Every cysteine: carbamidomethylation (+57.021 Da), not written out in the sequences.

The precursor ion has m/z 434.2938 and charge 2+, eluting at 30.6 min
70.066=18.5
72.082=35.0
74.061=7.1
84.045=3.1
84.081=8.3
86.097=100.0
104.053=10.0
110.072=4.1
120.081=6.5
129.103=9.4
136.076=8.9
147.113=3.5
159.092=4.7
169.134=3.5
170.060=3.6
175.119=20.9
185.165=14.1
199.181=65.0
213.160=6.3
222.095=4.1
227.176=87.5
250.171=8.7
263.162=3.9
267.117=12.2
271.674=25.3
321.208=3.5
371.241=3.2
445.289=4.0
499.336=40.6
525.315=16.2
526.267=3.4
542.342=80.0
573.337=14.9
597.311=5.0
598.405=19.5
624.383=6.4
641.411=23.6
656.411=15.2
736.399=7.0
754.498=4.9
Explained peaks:
86.097 Imm-L/I
227.176 b2+
542.342 y4+
199.181 a2+
72.082 Imm-V
271.674 y4++
641.411 y5+
175.119 y1+
70.066 Imm-P
525.315 y4-NH3+
185.165 internal-LV-CO
624.383 y5-NH3+
213.160 internal-LV
754.498 y6+
445.289 y3+
263.162 y4-NH3++
321.208 y5++
Peptide matches:
1) ILVPVK(+43.01)R (confidence 0.70)
2) LLVPVK(+43.01)R (confidence 0.20)
Leucine and isoleucine cannot be told apart here.
Measured neutral mass: 866.573 Da

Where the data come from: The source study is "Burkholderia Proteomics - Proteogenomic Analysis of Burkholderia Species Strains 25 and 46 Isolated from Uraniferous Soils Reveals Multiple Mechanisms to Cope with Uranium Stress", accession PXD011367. The sample is from Burkholderia sp. H5.7(2011). Digestion protease: trypsin. The mass spectrometer was Q Exactive.